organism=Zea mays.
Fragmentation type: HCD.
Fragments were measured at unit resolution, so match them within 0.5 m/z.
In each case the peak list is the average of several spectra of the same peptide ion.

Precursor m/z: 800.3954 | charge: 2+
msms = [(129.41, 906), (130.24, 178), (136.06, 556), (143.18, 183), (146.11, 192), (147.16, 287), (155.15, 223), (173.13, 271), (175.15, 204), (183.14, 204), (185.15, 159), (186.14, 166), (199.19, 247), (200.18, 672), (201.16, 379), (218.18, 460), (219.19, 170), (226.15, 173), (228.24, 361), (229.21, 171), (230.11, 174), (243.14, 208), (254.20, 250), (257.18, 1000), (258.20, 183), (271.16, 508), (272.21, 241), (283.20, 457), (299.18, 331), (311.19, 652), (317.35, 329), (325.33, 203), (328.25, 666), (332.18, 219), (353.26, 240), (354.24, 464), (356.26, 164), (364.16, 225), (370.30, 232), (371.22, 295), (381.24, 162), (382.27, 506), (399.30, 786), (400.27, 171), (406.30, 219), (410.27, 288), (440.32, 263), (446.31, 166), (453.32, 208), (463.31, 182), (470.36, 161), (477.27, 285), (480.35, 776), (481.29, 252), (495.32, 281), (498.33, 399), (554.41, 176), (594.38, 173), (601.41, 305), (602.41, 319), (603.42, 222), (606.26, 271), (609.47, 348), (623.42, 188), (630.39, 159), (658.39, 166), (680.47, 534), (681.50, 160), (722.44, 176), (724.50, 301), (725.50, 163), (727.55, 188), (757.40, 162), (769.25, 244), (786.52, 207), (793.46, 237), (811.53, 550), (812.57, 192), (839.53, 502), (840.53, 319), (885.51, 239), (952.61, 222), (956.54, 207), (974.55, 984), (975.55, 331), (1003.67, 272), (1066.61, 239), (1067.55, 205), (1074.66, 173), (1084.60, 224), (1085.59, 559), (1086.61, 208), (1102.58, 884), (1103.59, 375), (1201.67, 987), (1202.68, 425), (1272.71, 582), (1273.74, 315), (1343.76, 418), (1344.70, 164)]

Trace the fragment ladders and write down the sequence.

Since the precursor at m/z 800.3954 has charge 2+, its neutral mass is 1598.776 Da.

From the C-terminus, the y series, with water plus one proton (19.018) as its origin:
y1 147.16: +128.14 = K/Q
y2 218.18: +71.02 = A
y3 317.35: +99.17 = V
y4 480.35: +163.00 = Y
y5 609.47: +129.12 = E
y6 680.47: +71.00 = A
y7 811.53: +131.06 = M
y8 974.55: +163.02 = Y
y9 1102.58: +128.03 = K/Q
y10 1201.67: +99.09 = V
y11 1272.71: +71.04 = A
y12 1343.76: +71.05 = A
What remains between the final y ion and the whole peptide (MH+)? 256.02 = tentatively K/Q + K/Q

b series (read from the N-terminus; start 1.007, a proton):
b(n) 257.18: +256.17 = tentatively K/Q + K/Q
b(n) 328.25: +71.07 = A
b(n) 399.30: +71.05 = A
b(n) 498.33: +99.03 = V

Putting the steps together: [256.17 Da]AAV(K/Q)YMAEYVA(K/Q). This is not a full sequence.

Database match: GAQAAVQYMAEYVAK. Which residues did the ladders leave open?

256.17 = GAQ (calculated 256.117)
Peptide mass: 1598.776 Da (calculated).

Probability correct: 99%
Peak annotations:
147.16 → y1
218.18 → y2
317.35 → y3
480.35 → y4
609.47 → y5
680.47 → y6
811.53 → y7
406.30 → y7^2+
974.55 → y8
1102.58 → y9
1201.67 → y10
601.41 → y10^2+
1272.71 → y11
1343.76 → y12
257.18 → b3
328.25 → b4
399.30 → b5
498.33 → b6
200.18 → y2-H2O
463.31 → y4-NH3
793.46 → y7-H2O
956.54 → y8-H2O
1084.60 → y9-H2O
311.19 → b4-NH3
381.24 → b5-H2O
382.27 → b5-NH3
371.22 → a5
470.36 → a6
136.06 → imm. Y
400.27 → b5 iso1
681.50 → y6 iso1
812.57 → y7 iso1
975.55 → y8 iso1
1103.59 → y9 iso1
1202.68 → y10 iso1
1273.74 → y11 iso1
1344.70 → y12 iso1